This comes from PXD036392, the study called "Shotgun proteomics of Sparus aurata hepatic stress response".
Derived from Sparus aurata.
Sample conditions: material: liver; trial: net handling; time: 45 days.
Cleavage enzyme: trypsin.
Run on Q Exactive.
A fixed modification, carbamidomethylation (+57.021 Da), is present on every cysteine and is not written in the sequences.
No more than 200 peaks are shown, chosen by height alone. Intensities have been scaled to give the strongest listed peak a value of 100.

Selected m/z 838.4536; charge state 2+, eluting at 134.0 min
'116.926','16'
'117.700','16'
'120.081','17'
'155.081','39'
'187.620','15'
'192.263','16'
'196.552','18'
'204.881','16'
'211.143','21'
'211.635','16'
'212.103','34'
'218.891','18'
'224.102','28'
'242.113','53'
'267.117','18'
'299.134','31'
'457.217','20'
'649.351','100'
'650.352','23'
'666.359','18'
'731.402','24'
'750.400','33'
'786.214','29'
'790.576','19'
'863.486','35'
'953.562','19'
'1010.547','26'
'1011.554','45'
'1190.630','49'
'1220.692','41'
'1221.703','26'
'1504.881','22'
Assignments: y5 at 649.35 | y6 at 750.40 | y7 at 863.49 | y8 at 1010.55 | y10 at 1220.69 | y13++ at 731.40 | internal PGS-H2O at 224.10 | internal PGS at 242.11 | immonium F at 120.08 | y5 M+1 at 650.35 | y10 M+1 at 1221.70
Possible identities: {"VDPGSPLFLTPYLEK": "90%"}
Formula: C80H122N16O23 | Calculated mass: 1674.8869 Da | Explained intensity: 45% | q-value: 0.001 | Protein match: Probable serine carboxypeptidase CPVL (CPVL, A0A671UP64) | Measured neutral mass: 1674.893 Da | Termini: one end was not made by the enzyme | Stretches of unproven order: V1-D2, P3-S5, P6-L7, P11-K15